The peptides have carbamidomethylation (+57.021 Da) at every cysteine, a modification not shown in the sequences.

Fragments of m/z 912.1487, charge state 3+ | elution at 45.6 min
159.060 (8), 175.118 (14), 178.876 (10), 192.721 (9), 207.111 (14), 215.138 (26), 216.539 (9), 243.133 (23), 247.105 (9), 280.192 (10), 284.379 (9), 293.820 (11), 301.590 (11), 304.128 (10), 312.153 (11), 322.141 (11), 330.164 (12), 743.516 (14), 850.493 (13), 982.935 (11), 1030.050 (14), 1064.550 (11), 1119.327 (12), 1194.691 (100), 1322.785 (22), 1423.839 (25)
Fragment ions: y1 175.12, y10 1194.69, y11 1322.79, y12 1423.84, y14^2+ 850.49, b2 243.13, b3 330.16, b3-H2O 312.15, a2 215.14, internal-SFS-H2O 304.13, internal-SFS 322.14
Candidate: LESFSLGADDYLTKPFHLAELLVR
Estimated confidence: 90%
Lower-ranked matches: n/a
Chemical formula: C127H196N30O37; Calculated monoisotopic mass: 2733.4378 Da; Share of listed intensity explained: 62%; Bond coverage: 7 of 23; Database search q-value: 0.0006; From protein: Two component transcriptional regulator, winged helix family (Fjoh_3049, A5FFE2); Location: 88-111; Organism: Flavobacterium johnsoniae; Measured neutral mass: 2733.424 Da; Order not fixed by the main ion series: L1-E2, F4-D10, Y11-L12, P15-V23

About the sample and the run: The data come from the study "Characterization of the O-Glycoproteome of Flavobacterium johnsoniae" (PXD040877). Sample source (organism): Flavobacterium johnsoniae UW101. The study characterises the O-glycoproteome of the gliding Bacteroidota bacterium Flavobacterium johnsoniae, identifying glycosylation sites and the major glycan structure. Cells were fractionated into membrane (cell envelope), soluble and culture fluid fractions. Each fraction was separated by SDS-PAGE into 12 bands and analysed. The protease used was trypsin. Tandem mass spectra were obtained on Orbitrap Fusion Lumos.